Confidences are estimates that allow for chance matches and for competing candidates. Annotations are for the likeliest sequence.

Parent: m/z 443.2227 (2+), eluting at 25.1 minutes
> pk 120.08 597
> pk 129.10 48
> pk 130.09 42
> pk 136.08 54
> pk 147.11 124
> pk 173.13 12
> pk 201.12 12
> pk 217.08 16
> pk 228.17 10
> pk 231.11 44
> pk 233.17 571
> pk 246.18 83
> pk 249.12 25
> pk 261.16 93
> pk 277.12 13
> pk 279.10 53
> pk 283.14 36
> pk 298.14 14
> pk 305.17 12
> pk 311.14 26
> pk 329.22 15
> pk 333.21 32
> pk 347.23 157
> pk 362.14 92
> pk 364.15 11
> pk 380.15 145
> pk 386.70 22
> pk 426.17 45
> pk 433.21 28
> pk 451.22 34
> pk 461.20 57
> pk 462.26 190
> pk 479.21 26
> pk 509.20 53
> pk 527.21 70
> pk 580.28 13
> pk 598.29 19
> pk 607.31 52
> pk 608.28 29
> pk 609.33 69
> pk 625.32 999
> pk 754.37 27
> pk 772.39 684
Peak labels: 120.08 is Imm-F, 129.10 is y1-H2O, 130.09 is y1-NH3, 147.11 is y1, 228.17 is y2-H2O, 246.18 is y2, 249.12 is a2, 277.12 is b2, 305.17 is y5 2+, 333.21 is y3, 364.15 is FES internal, 462.26 is y4, 609.33 is y5
Sequence: EFFESVK
P(correct): 0.99
Modifications: none; Elemental formula: C42H60N8O13; Monoisotopic mass: 884.4280 Da; Intensity explained: 26%; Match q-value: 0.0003; Species: Cellulophaga lytica; Residues the ladder does not order: E1-F2

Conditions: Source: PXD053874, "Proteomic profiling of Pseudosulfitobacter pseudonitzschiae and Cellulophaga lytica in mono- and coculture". The study covers Cellulophaga lytica and Pseudosulfitobacter pseudonitzschiae. Recorded for this sample: material: cells from agar colonies; medium: RMAR agar (1.2% agar). The sample was digested using trypsin. Instrument used: Orbitrap Exploris 480. Fragmentation used: HCD.